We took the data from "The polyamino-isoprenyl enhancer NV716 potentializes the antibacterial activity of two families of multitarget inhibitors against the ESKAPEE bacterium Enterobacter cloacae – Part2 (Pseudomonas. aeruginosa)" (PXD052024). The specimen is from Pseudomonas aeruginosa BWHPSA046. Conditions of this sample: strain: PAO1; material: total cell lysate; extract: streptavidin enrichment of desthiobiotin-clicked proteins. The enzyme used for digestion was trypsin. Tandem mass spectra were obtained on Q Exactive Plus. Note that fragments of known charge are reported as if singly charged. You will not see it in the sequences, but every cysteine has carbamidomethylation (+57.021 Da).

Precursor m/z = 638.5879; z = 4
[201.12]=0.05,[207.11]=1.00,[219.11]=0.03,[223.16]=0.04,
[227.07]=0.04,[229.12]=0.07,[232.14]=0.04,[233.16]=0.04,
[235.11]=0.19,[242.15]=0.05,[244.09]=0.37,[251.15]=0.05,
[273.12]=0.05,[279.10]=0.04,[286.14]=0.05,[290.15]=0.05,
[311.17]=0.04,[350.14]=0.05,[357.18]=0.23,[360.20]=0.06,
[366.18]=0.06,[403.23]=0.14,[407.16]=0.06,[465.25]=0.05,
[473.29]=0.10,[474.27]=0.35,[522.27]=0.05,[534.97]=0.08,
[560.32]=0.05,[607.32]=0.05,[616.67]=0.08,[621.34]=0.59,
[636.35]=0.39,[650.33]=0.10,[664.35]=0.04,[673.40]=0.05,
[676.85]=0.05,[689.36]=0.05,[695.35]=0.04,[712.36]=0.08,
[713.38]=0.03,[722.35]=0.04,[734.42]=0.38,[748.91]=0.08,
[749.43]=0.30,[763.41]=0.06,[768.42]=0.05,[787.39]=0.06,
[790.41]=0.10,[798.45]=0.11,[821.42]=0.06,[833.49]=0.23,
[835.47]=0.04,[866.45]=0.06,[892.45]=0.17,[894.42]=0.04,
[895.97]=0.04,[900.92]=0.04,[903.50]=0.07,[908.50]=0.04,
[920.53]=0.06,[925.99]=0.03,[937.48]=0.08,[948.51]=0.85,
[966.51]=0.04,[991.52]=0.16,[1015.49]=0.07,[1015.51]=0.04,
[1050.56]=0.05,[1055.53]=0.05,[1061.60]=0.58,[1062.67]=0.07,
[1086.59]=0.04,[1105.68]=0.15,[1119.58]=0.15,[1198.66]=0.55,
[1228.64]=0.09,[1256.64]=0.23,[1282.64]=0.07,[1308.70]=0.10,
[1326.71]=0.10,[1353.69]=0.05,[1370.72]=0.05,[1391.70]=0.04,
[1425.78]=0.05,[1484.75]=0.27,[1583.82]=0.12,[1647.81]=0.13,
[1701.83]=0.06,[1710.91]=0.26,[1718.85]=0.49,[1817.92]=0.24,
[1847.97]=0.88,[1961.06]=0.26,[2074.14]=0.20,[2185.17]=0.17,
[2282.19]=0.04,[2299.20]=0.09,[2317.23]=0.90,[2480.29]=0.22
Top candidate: AYDQLIHDVAVQHLDVLFAIDR (confident)
Theoretical neutral mass: 2550.3231 Da; Share of listed intensity explained: 70%; Bonds covered: 20 of 21; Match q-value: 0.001; Source protein: 1-deoxy-D-xylulose-5-phosphate synthase (dxs, Q9KGU7); Taxon: Pseudomonas aeruginosa; Measured neutral mass: 2550.322 Da; Order taken from the database: D21-R22
Fragment annotation: LD-CO internal = 201.12, a2+ = 207.11, FA internal = 219.11, IH-CO internal = 223.16, LD internal = 229.12, b2+ = 235.11, QL internal = 242.15, DQ internal = 244.09, IH internal = 251.15, y2-NH3+ = 273.12, YD internal = 279.10, DVA internal = 286.14, y2+ = 290.15, y5++ = 311.17, b3+ = 350.14, DQL internal = 357.18, IHD internal = 366.18, y3+ = 403.23, YDQ internal = 407.16, IHDV internal = 465.25, y4+ = 474.27, y16+++ = 616.67, y5+ = 621.34, y6+ = 734.42, y13++ = 748.91, y14++ = 798.45, y7+ = 833.49, y8+ = 948.51, b9+ = 1055.53, y9+ = 1061.60, y10+ = 1198.66, y11-H2O+ = 1308.70, y11+ = 1326.71, b12+ = 1353.69, y12+ = 1425.78, b15-NH3+ = 1701.83, y15+ = 1710.91, b15+ = 1718.85, b16+ = 1817.92, y16+ = 1847.97, y17+ = 1961.06, y18+ = 2074.14, y19-NH3+ = 2185.17, y20-H2O+ = 2299.20, y20+ = 2317.23, y21+ = 2480.29